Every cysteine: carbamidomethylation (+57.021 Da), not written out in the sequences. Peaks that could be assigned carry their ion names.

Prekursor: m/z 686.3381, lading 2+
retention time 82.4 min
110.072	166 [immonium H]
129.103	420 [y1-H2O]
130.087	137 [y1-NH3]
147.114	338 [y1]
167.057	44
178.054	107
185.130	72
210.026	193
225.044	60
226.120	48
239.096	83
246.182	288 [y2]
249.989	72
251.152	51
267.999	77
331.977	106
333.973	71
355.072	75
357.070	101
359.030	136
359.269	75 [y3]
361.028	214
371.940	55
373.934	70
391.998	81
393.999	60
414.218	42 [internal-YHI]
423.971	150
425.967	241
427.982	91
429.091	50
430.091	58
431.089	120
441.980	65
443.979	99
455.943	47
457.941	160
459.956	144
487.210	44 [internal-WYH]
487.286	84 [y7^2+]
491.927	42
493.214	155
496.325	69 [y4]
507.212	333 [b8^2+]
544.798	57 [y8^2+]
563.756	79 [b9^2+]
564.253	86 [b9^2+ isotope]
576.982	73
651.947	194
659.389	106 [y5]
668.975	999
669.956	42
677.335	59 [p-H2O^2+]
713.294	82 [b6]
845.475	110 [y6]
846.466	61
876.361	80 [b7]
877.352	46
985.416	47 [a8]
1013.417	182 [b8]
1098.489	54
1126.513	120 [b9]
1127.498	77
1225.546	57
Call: (-17.03)-QGDDKWYHIVK
Confidence: firm
PTMs: cyclisation to pyroglutamate on the N-terminus
Molecular formula: C64H90N16O18
Precursor mass error: -0.2 ppm
Share of listed intensity explained: 38%
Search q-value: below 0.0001
Residues the ladder does not order: Q1-D3

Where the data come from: The proteins had been digested by trypsin. The peptides were measured on Q Exactive.